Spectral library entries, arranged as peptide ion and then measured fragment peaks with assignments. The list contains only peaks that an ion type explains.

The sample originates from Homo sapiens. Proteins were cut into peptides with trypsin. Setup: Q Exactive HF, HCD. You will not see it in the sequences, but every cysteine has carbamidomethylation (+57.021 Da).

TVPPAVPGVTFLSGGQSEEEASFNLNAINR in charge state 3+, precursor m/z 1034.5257
120.0813	150	Imm-F
173.1286	189	a(2)
175.1194	197	y(1)
201.1238	85	b(2)
266.1502	193	internal PPA
289.1615	411	y(2)
365.2184	946	internal VPPA
402.2479	301	y(3)
466.2661	153	b(5)
473.2820	301	y(4)
521.3098	82	internal PAVPGV
547.3258	223	b(6)-H2O
565.3348	566	b(6)
587.3264	626	y(5)
615.3513	124	internal PGVTFL
700.4158	363	y(6)
701.4051	84	b(8)-H2O
719.4025	181	b(8)
797.4291	68	y(7)-NH3
814.4561	625	y(7)
961.5280	479	y(8)
1031.5215	130	y(9)-NH3
1048.5551	999	y(9)
1066.5874	150	b(11)
1119.5920	596	y(10)
1211.5697	71	y(23)-H2O(2+)
1248.6288	313	y(11)
1269.1149	160	y(24)(2+)
1360.6267	84	y(12)-NH3
1377.6680	328	y(12)
1451.2305	68	y(28)(2+)
1489.6958	76	y(13)-NH3
1506.7197	84	y(13)
1593.7319	143	y(14)
Estimated probability: 99%